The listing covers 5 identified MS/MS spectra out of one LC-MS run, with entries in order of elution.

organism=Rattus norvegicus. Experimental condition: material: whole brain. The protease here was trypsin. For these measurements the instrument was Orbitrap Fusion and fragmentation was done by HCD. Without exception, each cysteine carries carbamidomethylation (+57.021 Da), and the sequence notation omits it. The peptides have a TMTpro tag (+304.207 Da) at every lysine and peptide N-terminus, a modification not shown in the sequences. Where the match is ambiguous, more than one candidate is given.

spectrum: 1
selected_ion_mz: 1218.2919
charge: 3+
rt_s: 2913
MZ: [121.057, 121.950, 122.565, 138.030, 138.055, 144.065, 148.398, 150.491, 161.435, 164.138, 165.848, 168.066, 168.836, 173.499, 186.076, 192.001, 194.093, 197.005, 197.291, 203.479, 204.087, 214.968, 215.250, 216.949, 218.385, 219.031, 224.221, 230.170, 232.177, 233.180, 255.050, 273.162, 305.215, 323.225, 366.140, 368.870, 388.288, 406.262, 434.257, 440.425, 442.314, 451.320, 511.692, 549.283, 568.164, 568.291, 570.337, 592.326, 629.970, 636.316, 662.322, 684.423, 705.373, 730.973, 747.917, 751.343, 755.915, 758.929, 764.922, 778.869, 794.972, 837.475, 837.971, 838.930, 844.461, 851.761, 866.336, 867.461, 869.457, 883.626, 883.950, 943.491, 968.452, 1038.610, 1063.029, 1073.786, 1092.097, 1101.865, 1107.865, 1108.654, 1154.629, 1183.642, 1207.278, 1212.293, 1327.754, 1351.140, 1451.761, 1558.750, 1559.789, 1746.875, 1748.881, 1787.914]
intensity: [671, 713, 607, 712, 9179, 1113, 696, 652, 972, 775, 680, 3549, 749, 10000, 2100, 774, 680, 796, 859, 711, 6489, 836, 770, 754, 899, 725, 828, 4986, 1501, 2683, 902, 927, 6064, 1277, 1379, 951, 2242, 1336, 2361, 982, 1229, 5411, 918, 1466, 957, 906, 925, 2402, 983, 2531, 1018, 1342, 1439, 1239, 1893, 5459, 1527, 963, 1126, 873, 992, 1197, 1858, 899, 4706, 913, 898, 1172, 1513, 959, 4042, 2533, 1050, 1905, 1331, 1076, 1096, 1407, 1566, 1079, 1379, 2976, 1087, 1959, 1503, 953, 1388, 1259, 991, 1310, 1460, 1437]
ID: ESDDKPEIEDVGSDEEEEEKK
Posterior probability: 99%
Could also be: -
Elemental formula: C130[13C]28H254N28[15N]8O60
Share of listed intensity explained: 29%
Order not shown by the fragments: S2-D3, P6-E7, I8-D10, G12-D14
Ions assigned: 305.215 -> intact tag, 406.262 -> a1, 434.257 -> b1, 442.314 -> y2 2+, 451.320 -> y1, 592.326 -> b5 2+, 636.316 -> b3, 705.373 -> b7 2+, 751.343 -> b4, 755.915 -> y7-H2O 2+, 764.922 -> y7 2+, 883.626 -> y2, 883.950 -> b10 2+, 1063.029 -> b14 2+, 1183.642 -> b5, 1212.293 -> precursor-H2O 3+, 1451.761 -> y17 2+, 1748.881 -> b10-H2O, 1787.914 -> y10

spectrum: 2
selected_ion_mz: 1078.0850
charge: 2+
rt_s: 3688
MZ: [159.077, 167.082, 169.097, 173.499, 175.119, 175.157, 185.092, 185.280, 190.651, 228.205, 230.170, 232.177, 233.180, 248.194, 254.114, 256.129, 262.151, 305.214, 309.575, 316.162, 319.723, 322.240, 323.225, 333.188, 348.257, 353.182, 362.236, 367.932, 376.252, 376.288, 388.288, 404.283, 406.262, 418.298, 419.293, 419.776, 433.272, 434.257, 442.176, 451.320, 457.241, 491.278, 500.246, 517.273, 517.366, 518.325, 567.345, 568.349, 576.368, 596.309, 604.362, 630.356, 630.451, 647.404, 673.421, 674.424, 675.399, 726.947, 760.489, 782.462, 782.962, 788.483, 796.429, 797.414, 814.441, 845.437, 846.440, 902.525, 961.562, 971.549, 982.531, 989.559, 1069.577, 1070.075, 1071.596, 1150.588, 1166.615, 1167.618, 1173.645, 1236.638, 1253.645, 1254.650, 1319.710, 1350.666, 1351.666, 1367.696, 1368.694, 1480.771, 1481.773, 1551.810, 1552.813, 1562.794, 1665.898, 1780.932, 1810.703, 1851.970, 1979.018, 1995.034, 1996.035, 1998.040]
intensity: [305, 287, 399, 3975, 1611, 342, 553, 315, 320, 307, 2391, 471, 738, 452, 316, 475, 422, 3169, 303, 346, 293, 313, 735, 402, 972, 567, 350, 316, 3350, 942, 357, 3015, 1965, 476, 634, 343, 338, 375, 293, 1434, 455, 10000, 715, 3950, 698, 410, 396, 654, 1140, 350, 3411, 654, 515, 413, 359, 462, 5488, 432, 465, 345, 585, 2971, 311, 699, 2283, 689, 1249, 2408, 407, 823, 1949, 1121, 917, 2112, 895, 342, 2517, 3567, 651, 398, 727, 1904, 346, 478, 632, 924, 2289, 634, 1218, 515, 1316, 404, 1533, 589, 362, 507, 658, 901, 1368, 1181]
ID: ADIALNSPSPAPSLPSASR
Posterior probability: 99%
Could also be: -
Elemental formula: C87[13C]7H156N24[15N]2O31
Share of listed intensity explained: 56%
Source protein: Rab11 family-interacting protein 5 (Rab11fip5, A0A0G2K1W1)
Order not shown by the fragments: P8-S9, P10-A11, P12-S13, P15-S16
Ions assigned: 159.077 -> SA internal, 167.082 -> SP-H2O internal, 169.097 -> PA internal, 175.119 -> y1, 185.092 -> SP internal, 256.129 -> SPA internal, 262.151 -> y2, 305.214 -> intact tag, 316.162 -> y3-NH3, 333.188 -> y3, 348.257 -> a1, 353.182 -> PSPA internal, 376.252 -> b1, 491.278 -> b2, 500.246 -> y5-NH3, 517.273 -> y5, 576.368 -> a3, 604.362 -> b3, 630.356 -> y6, 647.404 -> a4, 675.399 -> b4, 760.489 -> a5, 788.483 -> b5, 796.429 -> y8-H2O, 797.414 -> y8-NH3, 814.441 -> y8, 902.525 -> b6, 961.562 -> a7, 971.549 -> b7-H2O, 982.531 -> y10, 989.559 -> b7, 1166.615 -> y12, 1167.618 -> y12 13C, 1173.645 -> b9, 1253.645 -> y13, 1350.666 -> y14-NH3, 1351.666 -> y14-NH3 13C, 1367.696 -> y14, 1480.771 -> y15, 1551.810 -> y16

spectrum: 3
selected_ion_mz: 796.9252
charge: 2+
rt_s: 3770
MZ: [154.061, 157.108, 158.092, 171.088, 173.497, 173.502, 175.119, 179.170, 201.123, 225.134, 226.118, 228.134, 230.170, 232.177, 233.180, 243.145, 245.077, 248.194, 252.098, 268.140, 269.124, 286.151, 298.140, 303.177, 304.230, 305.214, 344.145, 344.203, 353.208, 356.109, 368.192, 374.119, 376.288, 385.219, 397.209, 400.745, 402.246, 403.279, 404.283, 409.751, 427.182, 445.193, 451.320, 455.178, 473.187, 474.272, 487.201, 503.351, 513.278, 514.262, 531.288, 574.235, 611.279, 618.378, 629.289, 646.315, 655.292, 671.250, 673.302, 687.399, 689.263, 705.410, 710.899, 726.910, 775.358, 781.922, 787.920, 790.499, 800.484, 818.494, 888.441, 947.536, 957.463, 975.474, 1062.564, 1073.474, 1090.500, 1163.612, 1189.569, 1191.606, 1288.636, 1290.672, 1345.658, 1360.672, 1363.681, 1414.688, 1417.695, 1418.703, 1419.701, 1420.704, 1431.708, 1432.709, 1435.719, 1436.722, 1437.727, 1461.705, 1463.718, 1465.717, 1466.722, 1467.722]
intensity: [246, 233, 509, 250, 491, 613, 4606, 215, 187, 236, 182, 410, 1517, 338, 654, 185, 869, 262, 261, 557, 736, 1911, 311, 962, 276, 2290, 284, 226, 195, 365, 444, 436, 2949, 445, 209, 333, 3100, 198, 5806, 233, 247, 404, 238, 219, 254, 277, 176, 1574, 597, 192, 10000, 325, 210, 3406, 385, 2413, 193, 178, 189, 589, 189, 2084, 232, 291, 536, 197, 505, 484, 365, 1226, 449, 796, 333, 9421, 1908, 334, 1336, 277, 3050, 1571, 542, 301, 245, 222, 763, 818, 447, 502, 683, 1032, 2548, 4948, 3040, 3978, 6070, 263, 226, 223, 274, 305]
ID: VVDSIEDEVQR
Posterior probability: 99%
Could also be: -
Elemental formula: C61[13C]7H114N16[15N]2O25
Share of listed intensity explained: 64%
Order not shown by the fragments: none
Ions assigned: 157.108 -> y1-H2O, 158.092 -> y1-NH3, 175.119 -> y1, 201.123 -> SI internal, 228.134 -> VQ internal, 245.077 -> ED internal, 286.151 -> y2-NH3, 303.177 -> y2, 305.214 -> intact tag, 344.145 -> DEV internal, 356.109 -> EDE-H2O internal, 374.119 -> EDE internal, 376.288 -> a1, 385.219 -> y3-NH3, 402.246 -> y3, 404.283 -> b1, 445.193 -> DSIE internal, 473.187 -> EDEV internal, 487.201 -> IEDE internal, 503.351 -> b2, 513.278 -> y4-H2O, 514.262 -> y4-NH3, 531.288 -> y4, 618.378 -> b3, 629.289 -> y5-NH3, 646.315 -> y5, 687.399 -> b4-H2O, 705.410 -> b4, 775.358 -> y6, 787.920 -> precursor-H2O 2+, 790.499 -> a5, 800.484 -> b5-H2O, 818.494 -> b5, 888.441 -> y7, 947.536 -> b6, 957.463 -> y8-H2O, 975.474 -> y8, 1062.564 -> b7, 1073.474 -> y9-NH3, 1090.500 -> y9, 1163.612 -> a8, 1189.569 -> y10, 1191.606 -> b8, 1290.672 -> b9

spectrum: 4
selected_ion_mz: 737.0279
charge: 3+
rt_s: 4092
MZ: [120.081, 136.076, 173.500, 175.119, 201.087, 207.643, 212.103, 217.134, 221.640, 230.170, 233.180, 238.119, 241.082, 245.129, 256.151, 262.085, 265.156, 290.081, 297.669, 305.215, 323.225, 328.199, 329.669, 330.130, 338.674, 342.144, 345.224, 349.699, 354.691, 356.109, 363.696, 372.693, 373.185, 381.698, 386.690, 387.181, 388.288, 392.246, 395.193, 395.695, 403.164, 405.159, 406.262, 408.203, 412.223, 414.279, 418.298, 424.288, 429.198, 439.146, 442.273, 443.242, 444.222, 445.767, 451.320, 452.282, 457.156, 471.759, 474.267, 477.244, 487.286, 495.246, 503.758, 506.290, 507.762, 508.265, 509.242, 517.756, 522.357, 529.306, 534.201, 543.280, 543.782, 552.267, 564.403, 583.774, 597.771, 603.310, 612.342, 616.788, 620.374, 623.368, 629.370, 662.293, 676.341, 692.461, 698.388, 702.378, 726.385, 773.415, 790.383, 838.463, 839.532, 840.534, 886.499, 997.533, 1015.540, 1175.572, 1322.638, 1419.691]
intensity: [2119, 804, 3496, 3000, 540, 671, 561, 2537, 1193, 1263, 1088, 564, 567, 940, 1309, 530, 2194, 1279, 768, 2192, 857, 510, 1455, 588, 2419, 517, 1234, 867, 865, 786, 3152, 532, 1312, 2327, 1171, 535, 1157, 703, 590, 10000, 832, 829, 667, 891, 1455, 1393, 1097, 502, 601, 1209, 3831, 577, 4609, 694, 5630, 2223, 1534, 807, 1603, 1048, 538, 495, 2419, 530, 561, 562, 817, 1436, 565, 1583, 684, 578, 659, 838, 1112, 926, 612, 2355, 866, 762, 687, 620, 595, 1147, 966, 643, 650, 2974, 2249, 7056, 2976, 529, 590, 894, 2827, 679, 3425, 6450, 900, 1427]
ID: HSM[Oxidation]NPFCEIAVEEAVR
Posterior probability: 99%
Could also be: -
Elemental formula: C88[13C]7H150N24[15N]2O30S2
Share of listed intensity explained: 62%
Source protein: Electron transfer flavoprotein subunit beta (Etfb, Q68FU3)
Order not shown by the fragments: A14-V15
Ions assigned: 120.081 -> F immonium, 175.119 -> y1, 201.087 -> EA internal, 212.103 -> NP internal, 217.134 -> PF-CO internal, 221.640 -> b1 2+, 245.129 -> PF internal, 256.151 -> b2-H2O 2+, 262.085 -> M[Oxidation]N internal, 265.156 -> b2 2+, 290.081 -> CE internal, 305.215 -> intact tag, 328.199 -> y3-NH3, 329.669 -> b3-H2O 2+, 330.130 -> EEA internal, 338.674 -> b3 2+, 345.224 -> y3, 386.690 -> b4-H2O 2+, 387.181 -> b4-NH3 2+, 395.695 -> b4 2+, 403.164 -> CEI internal, 405.159 -> PFC internal, 414.279 -> a1, 429.198 -> AVEE internal, 442.273 -> b1, 444.222 -> b5 2+, 474.267 -> y4, 509.242 -> b6-NH3 2+, 517.756 -> b6 2+, 529.306 -> b2, 534.201 -> PFCE internal, 597.771 -> b7 2+, 603.310 -> y5, 612.342 -> b3-CH4SO, 662.293 -> b8 2+, 676.341 -> b3, 702.378 -> y6, 726.385 -> b4-CH4SO, 773.415 -> y7, 790.383 -> b4, 886.499 -> y8, 997.533 -> y9-H2O, 1015.540 -> y9, 1175.572 -> y10, 1322.638 -> y11, 1419.691 -> y12

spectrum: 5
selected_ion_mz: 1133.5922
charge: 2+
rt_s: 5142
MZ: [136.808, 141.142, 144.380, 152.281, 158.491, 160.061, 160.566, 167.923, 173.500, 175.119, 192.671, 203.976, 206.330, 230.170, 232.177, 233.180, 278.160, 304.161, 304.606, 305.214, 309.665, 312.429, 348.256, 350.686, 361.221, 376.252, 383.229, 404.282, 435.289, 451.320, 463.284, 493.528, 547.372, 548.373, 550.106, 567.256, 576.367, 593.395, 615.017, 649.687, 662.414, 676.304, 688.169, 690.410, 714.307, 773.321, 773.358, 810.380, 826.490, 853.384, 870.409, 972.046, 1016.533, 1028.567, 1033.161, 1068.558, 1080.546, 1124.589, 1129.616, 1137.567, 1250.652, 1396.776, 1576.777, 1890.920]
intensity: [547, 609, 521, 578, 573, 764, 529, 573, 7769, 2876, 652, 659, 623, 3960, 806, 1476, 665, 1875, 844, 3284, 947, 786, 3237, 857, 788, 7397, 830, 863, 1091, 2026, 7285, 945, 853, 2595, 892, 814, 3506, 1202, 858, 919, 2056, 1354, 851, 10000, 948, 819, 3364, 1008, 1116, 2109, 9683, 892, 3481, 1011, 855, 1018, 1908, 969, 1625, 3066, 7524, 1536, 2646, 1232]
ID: ASLNPNDLGPLPPGWEER
Posterior probability: 99%
Could also be: -
Elemental formula: C95[13C]7H157N25[15N]2O31
Share of listed intensity explained: 67%
Source protein: HECT-type E3 ubiquitin transferase (Nedd4l, A0A0G2JUY1)
Order not shown by the fragments: P5-D7, P10-L11, G14-E16
Ions assigned: 175.119 -> y1, 304.161 -> y2, 305.214 -> intact tag, 348.256 -> a1, 376.252 -> b1, 435.289 -> a2, 463.284 -> b2, 548.373 -> a3, 567.256 -> PPGWE internal, 576.367 -> b3, 662.414 -> a4, 676.304 -> y5, 690.410 -> b4, 773.358 -> y6, 853.384 -> y7-NH3, 870.409 -> y7, 1016.533 -> b7, 1080.546 -> y9, 1124.589 -> precursor-H2O 2+, 1129.616 -> b8, 1137.567 -> y10, 1250.652 -> y11, 1396.776 -> b11, 1576.777 -> y14, 1890.920 -> y17